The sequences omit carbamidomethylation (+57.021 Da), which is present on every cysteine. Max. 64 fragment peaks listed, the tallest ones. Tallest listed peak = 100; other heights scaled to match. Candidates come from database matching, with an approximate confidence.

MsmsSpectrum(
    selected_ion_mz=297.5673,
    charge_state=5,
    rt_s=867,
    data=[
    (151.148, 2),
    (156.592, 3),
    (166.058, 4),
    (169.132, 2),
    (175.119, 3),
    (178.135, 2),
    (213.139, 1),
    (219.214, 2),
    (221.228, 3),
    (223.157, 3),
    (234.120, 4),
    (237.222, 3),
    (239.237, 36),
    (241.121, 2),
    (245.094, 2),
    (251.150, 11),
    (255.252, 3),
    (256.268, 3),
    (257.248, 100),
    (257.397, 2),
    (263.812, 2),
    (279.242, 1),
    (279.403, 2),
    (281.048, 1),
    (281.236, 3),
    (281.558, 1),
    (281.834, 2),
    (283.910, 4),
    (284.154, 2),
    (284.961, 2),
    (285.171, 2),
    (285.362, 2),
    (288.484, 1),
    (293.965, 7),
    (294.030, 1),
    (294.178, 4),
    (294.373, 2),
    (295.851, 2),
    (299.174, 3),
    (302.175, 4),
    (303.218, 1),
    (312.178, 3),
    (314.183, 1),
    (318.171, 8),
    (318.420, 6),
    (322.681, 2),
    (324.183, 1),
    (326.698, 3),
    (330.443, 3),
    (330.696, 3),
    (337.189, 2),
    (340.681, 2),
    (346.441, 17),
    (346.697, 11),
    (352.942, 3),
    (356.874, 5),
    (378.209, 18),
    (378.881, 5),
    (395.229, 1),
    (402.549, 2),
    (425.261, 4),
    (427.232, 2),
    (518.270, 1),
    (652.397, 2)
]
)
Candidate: TLHPM[+15.9949]VHGGLLHR, fairly confident, 90%
Modified residues: oxidation on M5
Molecular formula: C65H106N22O16S
Calculated mass: 1482.7878 Da
Precursor error: +8.3 ppm
Backbone bonds with an ion: 7 of 12
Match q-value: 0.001
Stretches of unproven order: T1-H3, M5-V6, G8-L10
Assigned peaks:
156.592 → y2(2+)
175.119 → y1
213.139 → y3(2+)
293.965 → p-H2O(5+)
312.178 → y2
326.698 → y6(2+)
378.209 → y10(3+)
395.229 → y7(2+)
425.261 → y3
518.270 → y9(2+)
652.397 → y6

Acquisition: The sample was taken from Akkermansia muciniphila ATCC BAA-835. Recorded for this sample: strain: ATCC BAA-835; material: whole cells. The peptides come from proteins digested with trypsin.